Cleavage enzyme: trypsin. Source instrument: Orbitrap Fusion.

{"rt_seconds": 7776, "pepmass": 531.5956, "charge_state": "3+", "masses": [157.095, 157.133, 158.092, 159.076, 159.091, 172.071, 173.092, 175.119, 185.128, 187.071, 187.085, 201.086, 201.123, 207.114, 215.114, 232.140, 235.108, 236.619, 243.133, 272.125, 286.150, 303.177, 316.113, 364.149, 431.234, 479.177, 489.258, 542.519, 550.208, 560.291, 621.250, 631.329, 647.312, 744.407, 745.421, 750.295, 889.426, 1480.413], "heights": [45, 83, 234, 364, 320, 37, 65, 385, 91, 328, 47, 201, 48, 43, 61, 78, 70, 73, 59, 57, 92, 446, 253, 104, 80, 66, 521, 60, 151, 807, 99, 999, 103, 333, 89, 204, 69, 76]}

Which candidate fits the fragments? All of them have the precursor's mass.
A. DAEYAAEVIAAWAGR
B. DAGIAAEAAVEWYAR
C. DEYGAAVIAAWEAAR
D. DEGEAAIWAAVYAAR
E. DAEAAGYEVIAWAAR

A (DAEYAAEVIAAWAGR).

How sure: 0.99
Explained peaks: 631.33: y6+ | 560.29: y5+ | 489.26: y4+ | 303.18: y3+ | 175.12: y1+ | 159.08: a2+ | 744.41: y7+ | 187.07: b2+ | 159.09: imm. W | 316.11: b3+ | 158.09: y1-NH3+ | 750.30: b7+ | 201.09: internal AE | 550.21: b5+ | 364.15: internal AEY | 621.25: b6+ | 286.15: y3-NH3+ | 185.13: internal IA | 157.13: internal IA-CO | 232.14: y2+ | 236.62: y4-NH3++ | 235.11: internal YA | 479.18: b4+ | 173.09: internal AE-CO | 215.11: y2-NH3+ | 272.13: internal AAE | 207.11: internal YA-CO